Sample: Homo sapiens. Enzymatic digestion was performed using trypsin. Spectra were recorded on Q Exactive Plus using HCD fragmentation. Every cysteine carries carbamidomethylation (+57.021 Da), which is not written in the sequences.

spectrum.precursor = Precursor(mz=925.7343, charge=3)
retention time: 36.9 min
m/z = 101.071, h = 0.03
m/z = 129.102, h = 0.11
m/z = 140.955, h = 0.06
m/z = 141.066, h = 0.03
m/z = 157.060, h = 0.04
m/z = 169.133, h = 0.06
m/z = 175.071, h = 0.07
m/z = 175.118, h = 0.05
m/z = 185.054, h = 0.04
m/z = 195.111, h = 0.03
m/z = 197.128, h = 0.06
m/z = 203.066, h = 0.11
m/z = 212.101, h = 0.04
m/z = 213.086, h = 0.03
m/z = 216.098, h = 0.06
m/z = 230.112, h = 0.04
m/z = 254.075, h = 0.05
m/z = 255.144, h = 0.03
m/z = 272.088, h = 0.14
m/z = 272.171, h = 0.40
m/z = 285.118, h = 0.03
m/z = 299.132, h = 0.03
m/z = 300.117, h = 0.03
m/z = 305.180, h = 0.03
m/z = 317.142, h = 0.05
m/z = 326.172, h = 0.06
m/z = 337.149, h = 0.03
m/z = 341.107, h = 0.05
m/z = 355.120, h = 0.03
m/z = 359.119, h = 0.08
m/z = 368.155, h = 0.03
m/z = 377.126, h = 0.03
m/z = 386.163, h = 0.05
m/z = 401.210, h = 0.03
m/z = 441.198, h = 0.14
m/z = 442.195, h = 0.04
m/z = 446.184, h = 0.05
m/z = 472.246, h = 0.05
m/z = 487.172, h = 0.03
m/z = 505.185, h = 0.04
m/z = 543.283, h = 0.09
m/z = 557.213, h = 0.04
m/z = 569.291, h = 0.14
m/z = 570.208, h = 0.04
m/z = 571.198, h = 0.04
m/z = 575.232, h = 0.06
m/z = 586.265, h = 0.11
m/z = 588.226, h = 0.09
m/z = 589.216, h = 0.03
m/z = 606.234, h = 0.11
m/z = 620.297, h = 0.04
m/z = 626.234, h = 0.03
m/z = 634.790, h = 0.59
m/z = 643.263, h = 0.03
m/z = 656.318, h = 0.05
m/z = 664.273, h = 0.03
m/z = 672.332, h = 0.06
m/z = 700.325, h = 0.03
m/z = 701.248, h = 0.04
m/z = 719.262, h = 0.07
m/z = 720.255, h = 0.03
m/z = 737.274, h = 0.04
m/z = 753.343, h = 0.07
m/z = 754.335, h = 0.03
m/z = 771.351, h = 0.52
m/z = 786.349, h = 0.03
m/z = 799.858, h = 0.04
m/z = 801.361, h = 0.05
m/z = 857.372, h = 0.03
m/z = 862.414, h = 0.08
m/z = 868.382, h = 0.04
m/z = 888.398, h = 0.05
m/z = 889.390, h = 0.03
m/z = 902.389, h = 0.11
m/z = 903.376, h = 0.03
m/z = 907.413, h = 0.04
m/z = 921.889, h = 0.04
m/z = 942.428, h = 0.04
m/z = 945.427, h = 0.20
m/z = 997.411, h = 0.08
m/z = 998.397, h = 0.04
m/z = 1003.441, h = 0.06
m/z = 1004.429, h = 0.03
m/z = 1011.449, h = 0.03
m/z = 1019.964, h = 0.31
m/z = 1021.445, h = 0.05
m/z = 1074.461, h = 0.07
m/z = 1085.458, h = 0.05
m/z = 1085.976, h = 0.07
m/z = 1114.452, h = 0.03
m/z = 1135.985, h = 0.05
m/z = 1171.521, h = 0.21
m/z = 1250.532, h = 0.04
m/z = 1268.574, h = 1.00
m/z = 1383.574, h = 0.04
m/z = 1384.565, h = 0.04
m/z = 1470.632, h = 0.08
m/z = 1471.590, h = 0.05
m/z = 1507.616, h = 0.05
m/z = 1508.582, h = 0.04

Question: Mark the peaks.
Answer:
175.118	y1
272.171	y2
401.210	y3
472.246	y4
543.283	y5
672.332	y6
801.361	y7
888.398	y8
945.427	y9
1074.461	y10
1171.521	y11
586.265	y11^2
1268.574	y12
634.790	y12^2
1470.632	y14
799.858	y15^2
857.372	y16^2
921.889	y17^2
1019.964	y19^2
203.066	b2
377.126	b4
505.185	b5
606.234	b6
737.274	b7
1507.616	b14
255.144	y2-NH3
1011.449	y19-NH3^2
185.054	b2-H2O
272.088	b3-H2O
359.119	b4-H2O
487.172	b5-H2O
588.226	b6-H2O
589.216	b6-NH3
719.262	b7-H2O
720.255	b7-NH3
175.071	a2
169.133	int PV-CO
195.111	int PP
197.128	int PV
212.101	int QT-H2O
213.086	int DP
216.098	int SQ
230.112	int QT
299.132	int SQT-H2O
300.117	int SDP
317.142	int SQT
326.172	int PVE
441.198	int PVED
446.184	int DKSD
569.291	int PVEDK
101.071	immonium Q

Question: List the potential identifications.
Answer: DSSSQTMPVEDKSDPPEGSEEAAEPR, secure, 99%